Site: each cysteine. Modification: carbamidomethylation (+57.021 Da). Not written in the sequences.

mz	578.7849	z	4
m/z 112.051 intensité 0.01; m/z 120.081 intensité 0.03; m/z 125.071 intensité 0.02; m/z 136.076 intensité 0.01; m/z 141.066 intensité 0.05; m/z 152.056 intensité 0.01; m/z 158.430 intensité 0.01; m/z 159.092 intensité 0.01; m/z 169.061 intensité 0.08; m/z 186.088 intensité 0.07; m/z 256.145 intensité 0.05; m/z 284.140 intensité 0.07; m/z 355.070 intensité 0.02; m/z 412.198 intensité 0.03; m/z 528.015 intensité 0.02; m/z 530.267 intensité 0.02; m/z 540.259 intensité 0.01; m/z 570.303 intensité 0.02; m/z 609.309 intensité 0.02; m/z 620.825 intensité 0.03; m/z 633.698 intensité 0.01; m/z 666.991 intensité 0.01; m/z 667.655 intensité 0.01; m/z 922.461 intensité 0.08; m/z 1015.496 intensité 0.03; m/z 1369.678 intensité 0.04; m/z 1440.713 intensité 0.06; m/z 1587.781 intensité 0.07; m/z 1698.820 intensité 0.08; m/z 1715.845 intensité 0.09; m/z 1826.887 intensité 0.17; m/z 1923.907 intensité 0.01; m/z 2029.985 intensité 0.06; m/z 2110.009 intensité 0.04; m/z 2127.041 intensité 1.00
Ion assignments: 570.303 y10++ | 620.825 y11++ | 1369.678 y12 | 1440.713 y13 | 1587.781 y14 | 1715.845 y15 | 922.461 y16++ | 2029.985 y17 | 1015.496 y17++ | 2127.041 y18 | 186.088 b2 | 1698.820 y15-NH3 | 1826.887 y16-NH3 | 2110.009 y18-NH3 | 169.061 b2-NH3 | 256.145 int PW-CO | 284.140 int PW | 412.198 int PWQ | 540.259 int PWQQ | 120.081 immonium F | 159.092 immonium W
Peptide call: ANPWQQFAETHNKGDRVEGK - 90%
PTMs: none
Mass error: +0.5 ppm
Backbone bonds with an ion: 9 of 19
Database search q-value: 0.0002
Organism: Escherichia coli
Observed mass: 2311.110 Da
Residues whose order the peaks leave open: A1-N2, H11-K20

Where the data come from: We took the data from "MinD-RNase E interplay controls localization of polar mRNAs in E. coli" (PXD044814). Sampled organism(s): Escherichia coli. Sample conditions: strain: chi1488 (minicell-producing); material: minicells (cell poles); extract: anti-GFP pull-down of MS2-GFP-bound RNA, on-bead tryptic digest. Protein digestion was performed with trypsin. Acquisition instrument: Q Exactive Plus. Multiply charged fragments may be listed at their singly charged m/z, since the data were charge-deconvoluted.